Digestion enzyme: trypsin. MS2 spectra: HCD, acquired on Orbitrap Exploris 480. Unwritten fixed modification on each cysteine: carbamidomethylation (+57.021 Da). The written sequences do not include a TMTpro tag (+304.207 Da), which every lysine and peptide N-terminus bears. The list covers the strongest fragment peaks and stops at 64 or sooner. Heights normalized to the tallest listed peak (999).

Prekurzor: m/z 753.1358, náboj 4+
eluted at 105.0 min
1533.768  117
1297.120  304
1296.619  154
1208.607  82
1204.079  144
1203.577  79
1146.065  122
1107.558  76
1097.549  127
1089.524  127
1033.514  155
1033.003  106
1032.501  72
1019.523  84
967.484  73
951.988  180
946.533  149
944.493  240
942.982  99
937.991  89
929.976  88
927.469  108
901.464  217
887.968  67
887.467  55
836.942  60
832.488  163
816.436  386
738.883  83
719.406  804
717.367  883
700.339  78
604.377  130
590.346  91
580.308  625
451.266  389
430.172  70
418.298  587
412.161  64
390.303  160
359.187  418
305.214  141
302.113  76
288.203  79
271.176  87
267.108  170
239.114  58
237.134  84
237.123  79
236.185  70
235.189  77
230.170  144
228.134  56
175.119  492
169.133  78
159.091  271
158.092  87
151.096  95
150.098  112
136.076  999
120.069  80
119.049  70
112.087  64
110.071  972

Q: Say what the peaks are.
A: y1 +R = 175.119, y2 +L = 288.203, y3 +Y = 451.266, y4 +E = 580.308, y5 +H = 717.367, y5++ = 359.187, y6 +V = 816.436, y7 +Q = 944.493, y8 +Y = 1107.558, y9 +T = 1208.607, y12 +PVE = 1533.768, y16++ = 1032.501, y17++ +N = 1089.524, y18++ +L = 1146.065, y19++ +D = 1203.577, y20++ +W = 1296.619, b1 +I = 418.298, b2 +W = 604.377, b3 +D = 719.406, b4 +L = 832.488, b5 +N = 946.533, b9++ = 738.883, b11++ +PV = 836.942, b12++ +E = 901.464, b13++ +T = 951.988, b14++ +Y = 1033.514, b15++ +Q = 1097.549, y1-NH3 = 158.092, y2-NH3 = 271.176, y5-NH3 = 700.339, y7-NH3 = 927.469, b13-H2O++ = 942.982, a1 = 390.303, int. LN = 228.134, int. VH = 237.134, int. HE-CO = 239.114, int. HE = 267.108, int. WD = 302.113, int. HEY-H2O = 412.161, int. HEY = 430.172, immonium H = 110.071, immonium R-NH3 = 112.087, immonium Y = 136.076, immonium W = 159.091, tag ion = 305.214, y16++ M+1 = 1033.003, y19++ M+1 = 1204.079, y20++ M+1 = 1297.120

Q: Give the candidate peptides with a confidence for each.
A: IWDLNMENRPVETYQVHEYLR (almost certain, 99%)

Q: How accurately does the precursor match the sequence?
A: A theoretical m/z of 753.1358 puts the error at +0.1 ppm.

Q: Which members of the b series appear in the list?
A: b1, b2, b3, b4, b5, b9, b11, b12, b13, b14 and b15.